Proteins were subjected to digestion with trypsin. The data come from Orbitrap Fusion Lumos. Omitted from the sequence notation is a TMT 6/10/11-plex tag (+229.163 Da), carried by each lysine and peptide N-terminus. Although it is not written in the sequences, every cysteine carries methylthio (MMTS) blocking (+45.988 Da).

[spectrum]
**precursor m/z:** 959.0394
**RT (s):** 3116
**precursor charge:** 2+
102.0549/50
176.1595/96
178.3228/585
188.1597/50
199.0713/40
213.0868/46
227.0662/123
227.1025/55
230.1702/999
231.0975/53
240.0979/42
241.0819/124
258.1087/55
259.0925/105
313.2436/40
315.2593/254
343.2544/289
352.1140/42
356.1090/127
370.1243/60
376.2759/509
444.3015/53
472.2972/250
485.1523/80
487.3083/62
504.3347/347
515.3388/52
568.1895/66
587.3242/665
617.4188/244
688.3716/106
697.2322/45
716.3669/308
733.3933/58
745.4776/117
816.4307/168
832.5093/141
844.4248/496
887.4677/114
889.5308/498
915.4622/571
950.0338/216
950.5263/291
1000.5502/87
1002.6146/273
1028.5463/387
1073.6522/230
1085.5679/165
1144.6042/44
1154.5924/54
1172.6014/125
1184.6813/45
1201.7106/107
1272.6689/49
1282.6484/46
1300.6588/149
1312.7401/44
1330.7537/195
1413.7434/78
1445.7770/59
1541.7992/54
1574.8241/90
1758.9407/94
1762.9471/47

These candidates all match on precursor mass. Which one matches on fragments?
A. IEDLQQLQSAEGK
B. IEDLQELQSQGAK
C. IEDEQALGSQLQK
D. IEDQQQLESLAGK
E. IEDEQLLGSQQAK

C
Matched b and y ions by option: 8 for A, 10 for B, 24 for C, 12 for D and 12 for E.

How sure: 0.99
Assignments: 102.0549 = Imm-E, 230.1702 = intact tag, 240.0979 = internal EQ-H2O, 258.1087 = internal EQ, 315.2593 = a1, 343.2544 = b1, 376.2759 = y1, 444.3015 = a2, 472.2972 = b2, 487.3083 = y2-NH3, 504.3347 = y2, 587.3242 = b3, 617.4188 = y3, 688.3716 = a4, 716.3669 = b4, 745.4776 = y4, 816.4307 = a5, 832.5093 = y5, 844.4248 = b5, 887.4677 = a6, 889.5308 = y6, 915.4622 = b6, 950.0338 = prec-H2O++, 950.5263 = prec-NH3++, 1000.5502 = a7, 1002.6146 = y7, 1028.5463 = b7, 1073.6522 = y8, 1085.5679 = b8, 1144.6042 = a9, 1154.5924 = b9-H2O, 1172.6014 = b9, 1184.6813 = y9-NH3, 1201.7106 = y9, 1272.6689 = a10, 1282.6484 = b10-H2O, 1300.6588 = b10, 1312.7401 = y10-H2O, 1330.7537 = y10, 1413.7434 = b11, 1445.7770 = y11, 1541.7992 = b12, 1574.8241 = y12